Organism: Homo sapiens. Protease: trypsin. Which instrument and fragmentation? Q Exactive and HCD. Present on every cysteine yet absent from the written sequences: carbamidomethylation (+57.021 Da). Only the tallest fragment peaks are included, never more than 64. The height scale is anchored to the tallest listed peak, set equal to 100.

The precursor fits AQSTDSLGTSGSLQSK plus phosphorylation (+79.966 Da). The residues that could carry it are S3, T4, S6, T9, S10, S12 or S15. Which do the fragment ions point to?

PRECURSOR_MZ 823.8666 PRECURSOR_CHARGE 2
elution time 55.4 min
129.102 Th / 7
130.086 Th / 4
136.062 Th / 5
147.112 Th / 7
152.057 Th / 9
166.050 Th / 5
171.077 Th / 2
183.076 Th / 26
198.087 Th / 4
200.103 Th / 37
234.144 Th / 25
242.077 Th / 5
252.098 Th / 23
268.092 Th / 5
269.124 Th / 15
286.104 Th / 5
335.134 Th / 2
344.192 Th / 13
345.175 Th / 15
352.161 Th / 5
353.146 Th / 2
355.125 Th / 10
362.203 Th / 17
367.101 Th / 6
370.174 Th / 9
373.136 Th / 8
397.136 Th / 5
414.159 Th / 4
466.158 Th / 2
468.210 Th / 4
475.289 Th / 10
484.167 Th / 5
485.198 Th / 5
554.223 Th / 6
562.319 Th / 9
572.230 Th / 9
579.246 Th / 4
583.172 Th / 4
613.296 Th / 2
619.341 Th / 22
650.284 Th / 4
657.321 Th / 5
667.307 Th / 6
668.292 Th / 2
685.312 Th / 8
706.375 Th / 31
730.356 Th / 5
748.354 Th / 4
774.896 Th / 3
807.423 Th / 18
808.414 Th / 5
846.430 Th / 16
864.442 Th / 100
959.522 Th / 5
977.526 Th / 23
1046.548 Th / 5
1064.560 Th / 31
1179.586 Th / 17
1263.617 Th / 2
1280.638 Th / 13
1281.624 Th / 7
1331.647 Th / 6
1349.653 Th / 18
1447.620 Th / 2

The modification resides on S3; written in full, AQS(+79.97)TDSLGTSGSLQSK. S3 accounts for b3 at 367.101 and y13 at 1280.638, which T4 cannot do. Evidence: y11 at 1064.560, y12 at 1179.586 and y13 at 1280.638. Fits S3. Does not fit S6. When tested against y9 at 864.442, y10 at 977.526 and y11 at 1064.560, the placement at S3 holds and the placement at T9 does not.

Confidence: 0.99
Fragment annotation: 147.11 y1 +K | 234.14 y2 +S | 362.20 y3 +Q | 475.29 y4 +L | 562.32 y5 +S | 619.34 y6 +G | 706.38 y7 +S | 807.42 y8 +T | 864.44 y9 +G | 977.53 y10 +L | 1064.56 y11 +S | 1179.59 y12 +D | 1280.64 y13 +T | 1447.62 y14 +S(+79.97) | 200.10 b2 +AQ | 367.10 b3 +S(+79.97) | 583.17 b5 +TD | 129.10 y1-H2O | 130.09 y1-NH3 | 344.19 y3-H2O | 345.18 y3-NH3 | 846.43 y9-H2O | 959.52 y10-H2O | 1046.55 y11-H2O | 1263.62 y13-NH3 | 1349.65 y14-H3PO4 | 183.08 b2-NH3 | 269.12 b3-H3PO4 | 370.17 b4-H3PO4 | 485.20 b5-H3PO4 | 572.23 b6-H3PO4 | 685.31 b7-H3PO4